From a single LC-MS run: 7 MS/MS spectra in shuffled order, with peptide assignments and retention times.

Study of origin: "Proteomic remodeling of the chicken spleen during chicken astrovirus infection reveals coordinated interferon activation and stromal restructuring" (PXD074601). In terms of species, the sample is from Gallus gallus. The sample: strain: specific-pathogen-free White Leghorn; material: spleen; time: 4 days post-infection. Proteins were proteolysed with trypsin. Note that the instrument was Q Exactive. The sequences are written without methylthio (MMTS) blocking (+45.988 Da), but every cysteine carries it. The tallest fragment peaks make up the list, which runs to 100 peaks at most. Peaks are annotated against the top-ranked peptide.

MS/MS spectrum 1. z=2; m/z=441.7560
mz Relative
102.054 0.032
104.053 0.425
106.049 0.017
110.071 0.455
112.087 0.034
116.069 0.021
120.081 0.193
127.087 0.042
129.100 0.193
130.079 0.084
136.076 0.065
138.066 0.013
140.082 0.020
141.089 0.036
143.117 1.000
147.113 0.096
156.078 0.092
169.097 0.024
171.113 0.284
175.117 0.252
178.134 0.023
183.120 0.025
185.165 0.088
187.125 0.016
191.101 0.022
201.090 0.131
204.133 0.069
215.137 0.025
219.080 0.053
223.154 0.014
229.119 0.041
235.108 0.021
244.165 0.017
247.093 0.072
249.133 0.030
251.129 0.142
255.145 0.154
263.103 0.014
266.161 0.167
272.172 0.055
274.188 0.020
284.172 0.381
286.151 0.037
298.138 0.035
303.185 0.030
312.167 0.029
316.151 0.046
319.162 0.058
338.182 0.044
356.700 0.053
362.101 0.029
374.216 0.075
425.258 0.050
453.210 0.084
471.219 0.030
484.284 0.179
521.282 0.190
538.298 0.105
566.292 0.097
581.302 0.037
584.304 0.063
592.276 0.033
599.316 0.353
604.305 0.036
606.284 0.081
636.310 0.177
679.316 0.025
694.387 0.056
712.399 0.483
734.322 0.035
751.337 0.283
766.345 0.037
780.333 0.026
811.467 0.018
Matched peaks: y1 at 147.113 | y2 at 284.172 | y4 at 484.284 | y5 at 599.316 | y6 at 712.399 | y6^2 at 356.700 | y7 at 811.467 | b2 at 171.113 | y2-H2O at 266.161 | y5-H2O at 581.302 | y6-H2O at 694.387 | a2 at 143.117 | internal-ID at 229.119 | internal-IDS-H2O at 298.138 | internal-IDS at 316.151 | internal-SLH at 338.182 | internal-DSLH at 453.210 | imm. H at 110.071
Assignment: AVIDSLHK
Est. probability: 99%
Alternative assignments: -
RT: 34.6 min

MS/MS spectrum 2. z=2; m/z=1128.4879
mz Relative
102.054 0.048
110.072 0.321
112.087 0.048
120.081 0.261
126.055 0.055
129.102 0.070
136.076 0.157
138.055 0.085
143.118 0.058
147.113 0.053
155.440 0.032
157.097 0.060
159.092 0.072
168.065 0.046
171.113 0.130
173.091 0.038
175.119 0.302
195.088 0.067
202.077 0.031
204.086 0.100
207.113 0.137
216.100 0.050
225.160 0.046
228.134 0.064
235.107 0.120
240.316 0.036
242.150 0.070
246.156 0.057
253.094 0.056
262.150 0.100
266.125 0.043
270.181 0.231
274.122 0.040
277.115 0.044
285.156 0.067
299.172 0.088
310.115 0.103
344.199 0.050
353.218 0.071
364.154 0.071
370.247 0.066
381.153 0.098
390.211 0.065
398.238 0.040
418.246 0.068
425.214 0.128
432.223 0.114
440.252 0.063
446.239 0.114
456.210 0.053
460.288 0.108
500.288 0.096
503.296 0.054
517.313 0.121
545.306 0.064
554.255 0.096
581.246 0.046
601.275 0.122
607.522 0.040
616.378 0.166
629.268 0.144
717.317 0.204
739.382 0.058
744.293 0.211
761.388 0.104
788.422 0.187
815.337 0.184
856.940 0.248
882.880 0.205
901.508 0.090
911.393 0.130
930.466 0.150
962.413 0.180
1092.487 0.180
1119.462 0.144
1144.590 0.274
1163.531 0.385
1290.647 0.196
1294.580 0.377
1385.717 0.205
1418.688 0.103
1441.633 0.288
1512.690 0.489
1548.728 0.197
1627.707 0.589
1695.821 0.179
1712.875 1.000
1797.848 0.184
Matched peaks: y1 at 175.119 | y2 at 262.150 | y3 at 425.214 | y4 at 554.255 | y5 at 717.317 | y8 at 1092.487 | y9 at 1163.531 | y10 at 1294.580 | y11 at 1441.633 | y12 at 1512.690 | y13 at 1627.707 | y14^2 at 882.880 | y15^2 at 911.393 | b2 at 235.107 | b3 at 364.154 | b6 at 629.268 | b7 at 744.293 | b8 at 815.337 | b9 at 962.413 | a2 at 207.113 | a6 at 601.275 | precursor-H2O^2 at 1119.462 | internal-GH at 195.088 | internal-HD at 253.094 | internal-AGH at 266.125 | internal-FE at 277.115 | internal-GHD at 310.115 | internal-AGHD at 381.153 | imm. E at 102.054 | imm. H at 110.072 | imm. R-NH3 at 112.087 | imm. F at 120.081 | imm. Y at 136.076
Assignment: SFEAGHDAFMAEFVYEYSR
Est. probability: 99%
Alternative assignments: -
RT: 166.8 min

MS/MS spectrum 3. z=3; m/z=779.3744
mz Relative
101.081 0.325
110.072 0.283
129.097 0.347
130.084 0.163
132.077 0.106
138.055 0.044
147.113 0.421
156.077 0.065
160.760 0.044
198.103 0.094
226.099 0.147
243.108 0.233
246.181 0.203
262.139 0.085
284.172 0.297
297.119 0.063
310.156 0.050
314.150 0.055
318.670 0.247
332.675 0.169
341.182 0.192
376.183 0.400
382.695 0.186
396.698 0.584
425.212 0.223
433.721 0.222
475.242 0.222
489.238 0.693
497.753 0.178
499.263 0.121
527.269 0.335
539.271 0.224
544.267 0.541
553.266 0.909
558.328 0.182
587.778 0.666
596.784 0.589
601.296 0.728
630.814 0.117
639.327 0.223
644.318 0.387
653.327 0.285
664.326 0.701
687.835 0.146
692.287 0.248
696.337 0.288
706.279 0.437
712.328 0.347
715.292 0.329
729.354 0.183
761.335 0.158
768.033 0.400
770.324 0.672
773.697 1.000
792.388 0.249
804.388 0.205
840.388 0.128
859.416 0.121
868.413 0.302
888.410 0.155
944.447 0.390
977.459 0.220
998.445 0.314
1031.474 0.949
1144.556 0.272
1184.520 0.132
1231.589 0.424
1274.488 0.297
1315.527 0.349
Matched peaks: y1 at 147.113 | y2 at 262.139 | y4 at 376.183 | y6 at 544.267 | y7 at 601.296 | y8 at 729.354 | y10 at 944.447 | y11 at 1031.474 | y12 at 1144.556 | y13 at 1231.589 | b5 at 527.269 | b6 at 664.326 | b7 at 792.388 | b7^2 at 396.698 | b8^2 at 425.212 | b9 at 977.459 | b9^2 at 489.238 | b10^2 at 553.266 | b11^2 at 596.784 | b12^2 at 653.327 | b15^2 at 804.388 | b16^2 at 868.413 | y1-NH3 at 130.084 | y8-NH3 at 712.328 | y9-NH3 at 840.388 | b11-H2O^2 at 587.778 | b12-H2O^2 at 644.318 | b13-H2O^2 at 687.835 | b16-H2O^2 at 859.416 | b17-NH3^2 at 888.410 | precursor-NH3^3 at 773.697 | imm. H at 110.072
Assignment: GRGQQHQGQQSLSSQQGPAGGDK
Est. probability: 99%
Alternative assignments: -
RT: 19.8 min

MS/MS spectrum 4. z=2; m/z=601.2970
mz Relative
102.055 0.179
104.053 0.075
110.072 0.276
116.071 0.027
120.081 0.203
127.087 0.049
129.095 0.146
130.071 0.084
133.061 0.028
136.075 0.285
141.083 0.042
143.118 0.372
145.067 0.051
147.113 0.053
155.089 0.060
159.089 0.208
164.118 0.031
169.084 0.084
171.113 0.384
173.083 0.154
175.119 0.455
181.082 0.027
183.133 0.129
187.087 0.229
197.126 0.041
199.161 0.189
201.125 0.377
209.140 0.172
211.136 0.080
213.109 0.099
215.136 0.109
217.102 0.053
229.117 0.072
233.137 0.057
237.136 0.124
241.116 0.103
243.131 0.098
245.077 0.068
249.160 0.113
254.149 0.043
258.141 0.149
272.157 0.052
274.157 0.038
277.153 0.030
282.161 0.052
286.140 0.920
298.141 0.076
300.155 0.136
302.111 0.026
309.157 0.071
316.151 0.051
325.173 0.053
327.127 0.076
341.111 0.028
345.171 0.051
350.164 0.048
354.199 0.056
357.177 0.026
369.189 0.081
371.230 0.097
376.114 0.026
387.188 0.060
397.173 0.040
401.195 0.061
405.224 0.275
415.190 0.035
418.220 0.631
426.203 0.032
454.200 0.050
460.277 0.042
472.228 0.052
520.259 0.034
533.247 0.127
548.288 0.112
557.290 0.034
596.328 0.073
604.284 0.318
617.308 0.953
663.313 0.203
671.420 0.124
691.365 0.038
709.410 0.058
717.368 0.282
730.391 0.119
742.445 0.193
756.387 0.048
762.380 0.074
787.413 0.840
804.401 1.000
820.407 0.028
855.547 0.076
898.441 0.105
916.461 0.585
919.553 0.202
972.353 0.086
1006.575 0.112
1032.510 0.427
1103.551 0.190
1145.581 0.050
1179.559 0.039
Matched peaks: y1 at 175.119 | y3 at 405.224 | y4 at 520.259 | y5 at 617.308 | y5^2 at 309.157 | y6 at 730.391 | y7 at 787.413 | y8 at 916.461 | b3 at 286.140 | y5-H2O^2 at 300.155 | y8-H2O at 898.441 | b4-H2O at 397.173 | internal-GLEG at 357.177 | imm. E at 102.055 | imm. M at 104.053
Assignment: DGLEGLPDMVR
Est. probability: 99%
Alternative assignments: -
RT: 103.9 min

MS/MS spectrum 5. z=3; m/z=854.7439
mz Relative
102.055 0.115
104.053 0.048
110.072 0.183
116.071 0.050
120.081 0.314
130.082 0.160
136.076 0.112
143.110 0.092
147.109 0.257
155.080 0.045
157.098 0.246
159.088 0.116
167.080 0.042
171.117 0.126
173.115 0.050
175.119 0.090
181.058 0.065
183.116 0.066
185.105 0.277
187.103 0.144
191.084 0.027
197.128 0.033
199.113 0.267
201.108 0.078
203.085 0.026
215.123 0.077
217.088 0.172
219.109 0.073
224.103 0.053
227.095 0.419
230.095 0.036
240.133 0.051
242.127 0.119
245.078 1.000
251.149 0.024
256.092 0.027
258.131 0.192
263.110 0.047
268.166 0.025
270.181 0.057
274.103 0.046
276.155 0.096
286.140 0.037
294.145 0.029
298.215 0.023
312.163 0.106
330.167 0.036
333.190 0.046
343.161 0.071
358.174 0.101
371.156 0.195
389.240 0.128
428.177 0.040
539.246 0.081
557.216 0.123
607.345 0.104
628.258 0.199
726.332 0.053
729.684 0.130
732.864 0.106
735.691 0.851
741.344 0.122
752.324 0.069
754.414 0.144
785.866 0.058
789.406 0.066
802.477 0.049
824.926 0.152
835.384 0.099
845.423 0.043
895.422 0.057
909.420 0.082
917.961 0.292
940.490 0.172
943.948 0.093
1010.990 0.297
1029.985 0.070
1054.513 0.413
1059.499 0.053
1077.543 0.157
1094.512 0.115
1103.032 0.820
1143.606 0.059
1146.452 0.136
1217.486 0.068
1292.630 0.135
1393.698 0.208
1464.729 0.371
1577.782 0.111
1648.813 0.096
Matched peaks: y2 at 276.155 | y3 at 389.240 | y5 at 607.345 | y6 at 754.414 | y7 at 940.490 | y8 at 1077.543 | y10 at 1292.630 | y11 at 1393.698 | y12 at 1464.729 | y12^2 at 732.864 | y13^2 at 789.406 | y14^2 at 824.926 | y16^2 at 917.961 | y18^2 at 1010.990 | y19^2 at 1054.513 | y20^2 at 1103.032 | y20^3 at 735.691 | b2 at 245.078 | y20-NH3^2 at 1094.512 | a1 at 102.055 | a3 at 330.167 | internal-SGE-H2O at 256.092 | internal-SGE at 274.103 | internal-PSGE at 371.156 | internal-PSGEG at 428.177 | internal-PSGEGE at 557.216 | imm. H at 110.072 | imm. F at 120.081
Assignment: EDIPSGEGEAIATSQHWFAFLEK
Est. probability: 99%
Alternative assignments: -
RT: 150.7 min

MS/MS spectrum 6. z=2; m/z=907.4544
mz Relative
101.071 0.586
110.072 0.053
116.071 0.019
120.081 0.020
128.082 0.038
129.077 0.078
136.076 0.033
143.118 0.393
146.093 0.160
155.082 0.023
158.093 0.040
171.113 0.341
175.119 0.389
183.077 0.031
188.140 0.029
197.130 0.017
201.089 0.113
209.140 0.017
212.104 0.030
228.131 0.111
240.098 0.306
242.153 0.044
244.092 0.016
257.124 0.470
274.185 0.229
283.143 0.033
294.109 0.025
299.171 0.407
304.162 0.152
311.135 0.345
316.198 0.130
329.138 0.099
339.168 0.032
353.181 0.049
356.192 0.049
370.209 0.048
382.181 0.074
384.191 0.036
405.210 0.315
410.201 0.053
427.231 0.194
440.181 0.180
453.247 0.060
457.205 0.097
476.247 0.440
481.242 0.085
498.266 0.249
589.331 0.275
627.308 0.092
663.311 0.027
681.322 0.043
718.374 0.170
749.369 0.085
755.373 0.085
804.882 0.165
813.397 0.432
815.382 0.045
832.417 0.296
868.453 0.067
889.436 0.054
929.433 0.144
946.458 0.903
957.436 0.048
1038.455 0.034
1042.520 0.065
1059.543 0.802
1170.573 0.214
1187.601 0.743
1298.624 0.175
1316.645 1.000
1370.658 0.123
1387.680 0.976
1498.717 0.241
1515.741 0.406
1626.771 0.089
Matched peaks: y1 at 175.119 | y2 at 304.162 | y3 at 405.210 | y4 at 476.247 | y5 at 589.331 | y6 at 718.374 | y7 at 832.417 | y8 at 946.458 | y9 at 1059.543 | y10 at 1187.601 | y11 at 1316.645 | y12 at 1387.680 | y13 at 1515.741 | b2 at 171.113 | b3 at 299.171 | b4 at 427.231 | b5 at 498.266 | b6 at 627.308 | b7 at 755.373 | b8 at 868.453 | y1-NH3 at 158.093 | y7-NH3 at 815.382 | y8-NH3 at 929.433 | y9-NH3 at 1042.520 | y10-NH3 at 1170.573 | y11-H2O at 1298.624 | y12-NH3 at 1370.658 | y13-NH3 at 1498.717 | y13-H2O^2 at 749.369 | y14-NH3 at 1626.771 | y14-H2O^2 at 813.397 | b4-NH3 at 410.201 | b5-NH3 at 481.242 | a2 at 143.118 | internal-AE-H2O at 183.077 | internal-AE at 201.089 | internal-NE at 244.092 | internal-QQ at 257.124 | internal-VQQ at 356.192 | internal-QQAE at 457.205 | imm. Q at 101.071
Assignment: AVQQAEQLNNELATER
Est. probability: 99%
Alternative assignments: -
RT: 65.1 min

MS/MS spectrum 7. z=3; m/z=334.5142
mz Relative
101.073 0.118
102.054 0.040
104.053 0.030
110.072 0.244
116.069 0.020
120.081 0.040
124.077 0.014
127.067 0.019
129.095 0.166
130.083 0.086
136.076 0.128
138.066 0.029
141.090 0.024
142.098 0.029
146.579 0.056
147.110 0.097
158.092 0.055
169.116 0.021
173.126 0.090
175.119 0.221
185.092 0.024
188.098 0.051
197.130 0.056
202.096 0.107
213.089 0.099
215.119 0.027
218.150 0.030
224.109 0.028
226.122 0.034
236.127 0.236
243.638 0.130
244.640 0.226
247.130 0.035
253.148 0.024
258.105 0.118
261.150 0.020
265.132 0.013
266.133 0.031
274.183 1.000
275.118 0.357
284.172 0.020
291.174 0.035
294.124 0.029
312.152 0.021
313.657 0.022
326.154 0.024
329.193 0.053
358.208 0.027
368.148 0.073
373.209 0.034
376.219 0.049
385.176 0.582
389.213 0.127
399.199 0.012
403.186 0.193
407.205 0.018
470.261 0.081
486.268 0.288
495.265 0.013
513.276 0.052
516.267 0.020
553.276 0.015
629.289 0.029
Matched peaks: y1 at 175.119 | y2 at 274.183 | y3 at 389.213 | y4 at 486.268 | y4^2 at 243.638 | b2^2 at 138.066 | b3 at 403.186 | b3^2 at 202.096 | b4 at 516.267 | y1-NH3 at 158.092 | y5-H2O^2 at 291.174 | b3-H2O at 385.176 | a2 at 247.130 | internal-PD-CO at 185.092 | internal-PD at 213.089 | imm. H at 110.072
Assignment: HHQIPDVR
Est. probability: 99%
Alternative assignments: -
RT: 23.2 min